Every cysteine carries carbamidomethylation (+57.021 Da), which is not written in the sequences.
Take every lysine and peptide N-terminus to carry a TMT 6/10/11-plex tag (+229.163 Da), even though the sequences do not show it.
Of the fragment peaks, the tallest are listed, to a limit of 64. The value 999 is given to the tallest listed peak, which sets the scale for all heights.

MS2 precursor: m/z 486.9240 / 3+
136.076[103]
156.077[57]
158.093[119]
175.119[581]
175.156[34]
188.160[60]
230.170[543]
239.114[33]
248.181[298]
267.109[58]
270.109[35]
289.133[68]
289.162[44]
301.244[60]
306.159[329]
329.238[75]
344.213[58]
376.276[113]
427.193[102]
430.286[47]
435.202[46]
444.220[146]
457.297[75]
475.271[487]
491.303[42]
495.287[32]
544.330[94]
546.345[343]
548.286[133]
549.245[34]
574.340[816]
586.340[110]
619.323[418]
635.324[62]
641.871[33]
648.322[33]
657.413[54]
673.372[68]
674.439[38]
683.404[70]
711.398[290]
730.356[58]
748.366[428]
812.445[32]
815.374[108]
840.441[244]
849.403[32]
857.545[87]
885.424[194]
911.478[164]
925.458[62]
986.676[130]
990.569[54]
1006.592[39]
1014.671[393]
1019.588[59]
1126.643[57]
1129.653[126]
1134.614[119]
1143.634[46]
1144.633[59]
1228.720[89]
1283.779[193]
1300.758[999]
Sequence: STGVHEALEMR
Reliability: almost certain
Formula: C58[13C]4H104N17[15N]O20S | Theoretical neutral mass: 1457.7500 Da | Bond coverage: 8 of 10 | Order taken from the database: S1-G3
Ions assigned:
136.076[103] n/a
156.077[57] n/a
158.093[119] y1-17
175.119[581] y1
175.156[34] n/a
188.160[60] n/a
230.170[543] cleaved tag
239.114[33] internal-HE-28
248.181[298] n/a
267.109[58] internal-HE
270.109[35] n/a
289.133[68] y2-17
289.162[44] n/a
301.244[60] n/a
306.159[329] y2
329.238[75] n/a
344.213[58] n/a
376.276[113] n/a
427.193[102] n/a
430.286[47] n/a
435.202[46] y3
444.220[146] n/a
457.297[75] n/a
475.271[487] b3
491.303[42] n/a
495.287[32] n/a
544.330[94] n/a
546.345[343] a4
548.286[133] y4
549.245[34] n/a
574.340[816] b4
586.340[110] n/a
619.323[418] y5
635.324[62] n/a
641.871[33] n/a
648.322[33] n/a
657.413[54] n/a
673.372[68] n/a
674.439[38] n/a
683.404[70] a5
711.398[290] b5
730.356[58] y6-18
748.366[428] y6
812.445[32] a6
815.374[108] n/a
840.441[244] b6
849.403[32] n/a
857.545[87] n/a
885.424[194] y7
911.478[164] b7
925.458[62] n/a
986.676[130] n/a
990.569[54] n/a
1006.592[39] n/a
1014.671[393] n/a
1019.588[59] n/a
1126.643[57] n/a
1129.653[126] n/a
1134.614[119] n/a
1143.634[46] n/a
1144.633[59] n/a
1228.720[89] n/a
1283.779[193] n/a
1300.758[999] n/a

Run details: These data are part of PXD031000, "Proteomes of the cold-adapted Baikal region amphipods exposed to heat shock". Sample details: organism: Eulimnogammarus verrucosus; material: whole body; mixed conditions: heat shock (24.6 °C, 24 h), control 6 °C before and after exposition, pooled reference. The digest was prepared with trypsin. Measurements were performed with Q Exactive as the instrument. These are deconvoluted peaks, so an ion of higher charge, the precursor included, can appear at its 1+ m/z.